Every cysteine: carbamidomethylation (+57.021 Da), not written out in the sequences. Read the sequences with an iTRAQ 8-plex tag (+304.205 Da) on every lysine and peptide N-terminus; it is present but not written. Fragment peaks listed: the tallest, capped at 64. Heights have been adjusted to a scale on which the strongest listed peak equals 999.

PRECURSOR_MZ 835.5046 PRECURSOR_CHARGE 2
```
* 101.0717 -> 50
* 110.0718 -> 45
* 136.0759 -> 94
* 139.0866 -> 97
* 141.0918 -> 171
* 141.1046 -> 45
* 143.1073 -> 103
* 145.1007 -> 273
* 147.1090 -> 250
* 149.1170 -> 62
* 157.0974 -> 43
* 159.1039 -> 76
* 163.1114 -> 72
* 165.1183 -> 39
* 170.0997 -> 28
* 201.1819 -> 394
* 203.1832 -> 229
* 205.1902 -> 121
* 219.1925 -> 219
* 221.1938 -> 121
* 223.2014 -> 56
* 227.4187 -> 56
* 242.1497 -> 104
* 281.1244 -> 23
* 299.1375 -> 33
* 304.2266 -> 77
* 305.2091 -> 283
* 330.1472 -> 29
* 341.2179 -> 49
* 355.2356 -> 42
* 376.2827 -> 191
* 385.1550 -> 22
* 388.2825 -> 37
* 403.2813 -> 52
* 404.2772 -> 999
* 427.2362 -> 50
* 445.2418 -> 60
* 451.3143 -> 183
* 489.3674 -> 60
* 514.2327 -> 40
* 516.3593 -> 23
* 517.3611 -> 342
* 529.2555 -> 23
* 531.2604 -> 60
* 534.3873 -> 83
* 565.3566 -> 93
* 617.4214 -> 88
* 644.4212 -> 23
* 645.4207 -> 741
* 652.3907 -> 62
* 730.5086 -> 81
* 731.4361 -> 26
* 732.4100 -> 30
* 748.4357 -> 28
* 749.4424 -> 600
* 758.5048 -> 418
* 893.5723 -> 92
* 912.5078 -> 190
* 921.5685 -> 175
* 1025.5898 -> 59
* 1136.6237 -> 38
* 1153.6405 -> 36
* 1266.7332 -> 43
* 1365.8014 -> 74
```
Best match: VLQLYPSNK [confident]
Mods: only the fixed ones; Formula: C63[13C]14H128N18[15N]2O20; Calculated mass: 1669.0024 Da; Precursor error: -4.6 ppm; Backbone bonds with an ion: 8 of 8; Measured neutral mass: 1668.995 Da; Order not shown by the fragments: none
Peak identities: 451.3143 y1, 565.3566 y2, 652.3907 y3, 749.4424 y4, 912.5078 y5, 1025.5898 y6, 1153.6405 y7, 1266.7332 y8, 404.2772 b1, 517.3611 b2, 645.4207 b3, 758.5048 b4, 921.5685 b5, 731.4361 y4-H2O, 732.4100 y4-NH3, 1136.6237 y7-NH3, 376.2827 a1, 489.3674 a2, 617.4214 a3, 730.5086 a4, 893.5723 a5, 242.1497 internal-LQ, 101.0717 imm Q, 136.0759 imm Y, 305.2091 whole tag

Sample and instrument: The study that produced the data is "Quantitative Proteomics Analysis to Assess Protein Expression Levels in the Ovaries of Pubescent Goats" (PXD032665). The sample material stems from Capra hircus. Experimental condition: strain: Anhui white goat; material: ovary; itraq mix: prepubertal and pubertal ovaries. Proteins were subjected to digestion with trypsin. Data acquired on Q Exactive HF.